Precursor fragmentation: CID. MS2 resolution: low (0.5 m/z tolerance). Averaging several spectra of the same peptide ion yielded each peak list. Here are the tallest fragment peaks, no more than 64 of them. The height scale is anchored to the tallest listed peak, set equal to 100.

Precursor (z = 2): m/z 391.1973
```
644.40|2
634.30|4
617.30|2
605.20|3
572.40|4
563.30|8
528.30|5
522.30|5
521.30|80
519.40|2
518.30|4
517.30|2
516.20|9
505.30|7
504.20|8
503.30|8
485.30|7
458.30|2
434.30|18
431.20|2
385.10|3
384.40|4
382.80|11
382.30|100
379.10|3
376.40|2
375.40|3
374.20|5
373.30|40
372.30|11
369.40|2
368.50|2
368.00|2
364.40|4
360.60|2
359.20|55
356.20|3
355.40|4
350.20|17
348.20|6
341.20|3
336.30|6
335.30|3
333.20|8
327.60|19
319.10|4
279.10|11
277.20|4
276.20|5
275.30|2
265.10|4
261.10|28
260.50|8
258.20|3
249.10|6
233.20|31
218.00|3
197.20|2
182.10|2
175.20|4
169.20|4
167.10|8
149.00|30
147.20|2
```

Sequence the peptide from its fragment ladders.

The precursor is at m/z 391.1973, its charge is 2+, and its neutral mass is 780.380 Da.

From the C-terminus, the y series, with water plus one proton (19.018) as its origin:
y1 175.20: +156.18 = R
y2 276.20: +101.00 = T
y3 333.20: +57.00 = G
y4 434.30: +101.10 = T
y5 521.30: +87.00 = S
y6 634.30: +113.00 = L/I
From: last y ion; to: whole peptide (MH+); difference: 147.09 = a gap consistent with F, or M(+15.99)

b ions, from the N-terminus, starting at a proton (1.007):
b2 261.10: +260.09 = possibly E + M, or F + L/I, or L/I + M(+15.99), or P + Y
b3 348.20: +87.10 = S

From these steps alone: [147.09 Da]LSTGTR. L = Leu or Ile.

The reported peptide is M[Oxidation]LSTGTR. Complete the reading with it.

M[Oxidation] weighs 147.035, for the gap of 147.09.
The peptide's calculated mass is 780.380 Da.

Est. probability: 0.99
Explained peaks: prec-H2O 2+ (382.30), y5 (521.30), a2 (233.20), b2 (261.10), y4 (434.30), y5-NH3 (504.20), y5-H2O (503.30), y3 (333.20), b3 (348.20), y5 isotope (522.30), y2 (276.20), y1 (175.20), y6 (634.30), y2-H2O (258.20), b4-H2O (431.20)